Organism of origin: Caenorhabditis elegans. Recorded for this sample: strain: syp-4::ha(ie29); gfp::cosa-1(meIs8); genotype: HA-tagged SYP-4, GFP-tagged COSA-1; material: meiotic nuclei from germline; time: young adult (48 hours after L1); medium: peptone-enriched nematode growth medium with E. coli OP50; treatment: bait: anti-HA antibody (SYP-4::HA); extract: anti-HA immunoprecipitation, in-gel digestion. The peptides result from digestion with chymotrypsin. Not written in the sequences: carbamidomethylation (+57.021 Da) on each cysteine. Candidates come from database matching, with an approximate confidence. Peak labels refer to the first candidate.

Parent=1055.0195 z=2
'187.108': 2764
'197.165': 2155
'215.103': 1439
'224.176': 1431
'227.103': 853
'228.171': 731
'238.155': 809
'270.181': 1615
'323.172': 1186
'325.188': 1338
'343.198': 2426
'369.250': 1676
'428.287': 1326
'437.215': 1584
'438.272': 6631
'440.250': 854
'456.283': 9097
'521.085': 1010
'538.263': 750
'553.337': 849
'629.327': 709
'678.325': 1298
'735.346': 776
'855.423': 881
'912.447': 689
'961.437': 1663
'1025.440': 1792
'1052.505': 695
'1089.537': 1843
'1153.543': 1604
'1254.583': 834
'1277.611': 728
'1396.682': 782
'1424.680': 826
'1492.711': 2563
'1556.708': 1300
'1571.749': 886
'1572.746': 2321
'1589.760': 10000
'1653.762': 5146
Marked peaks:
187.11  a2
215.10  b2
227.10  int PE
228.17  int VK
323.17  int PPQ
325.19  b3-H2O
343.20  b3
428.29  a4
437.22  int PPQN
438.27  b4-H2O
456.28  b4
538.26  int PPQNT
553.34  b5
629.33  y5
855.42  y7
912.45  y8
1052.51  y10-CH4SO
1492.71  y14-CH4SO
1556.71  y14
1589.76  y15-CH4SO
1653.76  y15
What it could be:
1) DVKLPPQNTGM[+15.9949]GPEKTSFF - good, 90%
Modified residues: oxidation on M11
Calculated mass: 2108.0248 Da
Precursor error: -0.2 ppm
Bonds covered: 7 of 18
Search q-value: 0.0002
Protein: Large ribosomal subunit protein uL10 (rplp-0, Q93572)
Position in protein: 120-138
Organism: Caenorhabditis elegans
Precursor neutral mass: 2108.024 Da
Order not fixed by the main ion series: D1-V2, P6-M11, P13-E14, K15-F19